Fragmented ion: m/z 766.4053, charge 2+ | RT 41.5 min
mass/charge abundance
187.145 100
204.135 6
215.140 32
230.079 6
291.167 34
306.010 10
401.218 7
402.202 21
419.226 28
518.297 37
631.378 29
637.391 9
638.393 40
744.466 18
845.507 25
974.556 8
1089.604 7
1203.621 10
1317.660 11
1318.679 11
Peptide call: TLNDNETLLVQSGK
Estimated probability: 99%
PTMs: none | Monoisotopic mass: 1530.7890 Da | Precursor error: +4.6 ppm | Explained intensity: 83% | Cleavages seen: 10 of 13 | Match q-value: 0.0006 | From protein: Urocanate hydratase (hutU, Q579F0) | Protein positions: 73-86 | Organism: Brucella abortus | Order not shown by the fragments: T1-L2, D4-N5, G13-K14
Fragment ions: a2 at 187.145 | y2 at 204.135 | b2 at 215.140 | internal ND at 230.079 | y3 at 291.167 | y4-H2O at 401.218 | y4-NH3 at 402.202 | y4 at 419.226 | y5 at 518.297 | y6 at 631.378 | y7 at 744.466 | y8 at 845.507 | y9 at 974.556 | y11 at 1203.621 | y12 at 1317.660

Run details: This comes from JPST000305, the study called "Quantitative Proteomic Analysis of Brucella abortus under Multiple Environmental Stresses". Taxonomy: Brucella abortus. Conditions of this sample: strain: 104-M; material: cells. The proteins underwent trypsin digestion. Acquisition instrument: Q Exactive.